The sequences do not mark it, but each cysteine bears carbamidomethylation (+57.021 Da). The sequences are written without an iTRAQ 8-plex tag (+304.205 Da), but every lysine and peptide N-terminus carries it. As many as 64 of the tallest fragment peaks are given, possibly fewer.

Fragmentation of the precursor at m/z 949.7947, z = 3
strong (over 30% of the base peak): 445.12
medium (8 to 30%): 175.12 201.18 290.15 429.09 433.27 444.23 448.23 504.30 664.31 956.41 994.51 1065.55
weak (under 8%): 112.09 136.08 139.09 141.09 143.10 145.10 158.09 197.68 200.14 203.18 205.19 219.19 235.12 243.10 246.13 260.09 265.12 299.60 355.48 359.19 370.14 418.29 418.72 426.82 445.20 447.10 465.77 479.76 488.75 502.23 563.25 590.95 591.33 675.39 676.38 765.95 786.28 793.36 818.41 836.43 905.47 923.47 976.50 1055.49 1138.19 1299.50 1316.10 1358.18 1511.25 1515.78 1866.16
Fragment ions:
- 433.27: b1
- 175.12: y1
- 448.23: y3
- 956.41: y7
- 1065.55: b9
- 504.30: b2
- 994.51: b8
- 664.31: y5
- 1055.49: y8
- 905.47: b7-H2O
- 793.36: y6
- 136.08: imm(Y)
- 591.33: b3
- 923.47: b7
- 836.43: b6
- 818.41: b6-H2O
- 158.09: y1-NH3
- 112.09: imm(R-NH3)
- 563.25: y4
- 976.50: b8-H2O
- 260.09: internal DGS
Possible identities:
#1 QASSGTSAALDGSQNLVYETDCLR, 0.99
PTMs: only the fixed ones; Chemical formula: C110[13C]7H191N34[15N]O45S; Explained intensity: 39%; Backbone bonds with an ion: 14 of 23

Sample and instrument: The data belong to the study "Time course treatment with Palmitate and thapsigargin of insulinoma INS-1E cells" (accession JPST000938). This one is from Rattus rattus. Recorded for this sample: material: INS-1E insulinoma cells; strain: INS-1E. The protein sample was treated with trypsin for digestion. The spectra come from LTQ Orbitrap Velos, and fragmentation was by HCD.